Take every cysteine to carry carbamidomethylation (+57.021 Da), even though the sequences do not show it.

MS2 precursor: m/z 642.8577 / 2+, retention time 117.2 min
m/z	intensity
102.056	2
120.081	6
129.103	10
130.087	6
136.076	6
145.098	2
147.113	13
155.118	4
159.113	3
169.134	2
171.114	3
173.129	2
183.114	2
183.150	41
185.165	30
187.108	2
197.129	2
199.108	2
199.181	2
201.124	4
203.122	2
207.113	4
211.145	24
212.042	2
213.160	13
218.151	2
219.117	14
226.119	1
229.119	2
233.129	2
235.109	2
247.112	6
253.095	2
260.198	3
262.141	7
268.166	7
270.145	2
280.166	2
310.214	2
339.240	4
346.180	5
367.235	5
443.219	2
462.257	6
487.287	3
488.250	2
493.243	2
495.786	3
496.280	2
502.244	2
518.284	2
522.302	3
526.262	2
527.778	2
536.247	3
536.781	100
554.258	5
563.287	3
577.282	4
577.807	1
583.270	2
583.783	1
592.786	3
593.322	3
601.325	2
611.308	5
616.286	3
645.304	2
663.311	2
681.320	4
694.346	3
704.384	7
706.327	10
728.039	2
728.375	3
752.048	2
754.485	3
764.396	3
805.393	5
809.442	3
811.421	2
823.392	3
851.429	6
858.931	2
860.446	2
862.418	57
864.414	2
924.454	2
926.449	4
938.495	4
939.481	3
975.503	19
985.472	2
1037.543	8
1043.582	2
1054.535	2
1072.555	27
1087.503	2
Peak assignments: y(1) +K (147.113), y(2) +D (262.141), y(4) +TV (462.257), y(5) +D (577.282), y(6) +E (706.327), y(7) +V (805.393), y(8) +G (862.418), y(9) +L (975.503), y(9)(2+) (488.250), y(10) +P (1072.555), y(10)(2+) (536.781), y(11)(2+) +L (593.322), b(2) +VL (213.160), b(3) +P (310.214), y(1)-18 (129.103), y(1)-17 (130.087), y(10)-18 (1054.535), y(10)-18(2+) (527.778), a(2) (185.165), int(LG) (171.114), int(TV-28) (173.129), int(TV-18) (183.114), int(LP-28) (183.150), int(TV) (201.124), int(LP) (211.145), int(VE) (229.119), int(PLG) (268.166), int(PLGV) (367.235), int(PLGVE) (496.280), int(PLGVED) (611.308), Imm-E (102.056)
ID: VLPLGVEDTVDK, 0.99
PTMs: none; Chemical formula: C57H97N13O20; Precursor error: +2.8 ppm; Organism: Homo sapiens; Measured neutral mass: 1283.701 Da

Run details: The sample was taken from Homo sapiens. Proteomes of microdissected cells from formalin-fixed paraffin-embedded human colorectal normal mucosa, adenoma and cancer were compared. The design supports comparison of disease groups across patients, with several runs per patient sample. Sample conditions: material: colorectal tissue, microdissected cells (FFPE); clinical group: adenoma. Protein digestion was performed with trypsin. The technique used to fragment the peptides was HCD.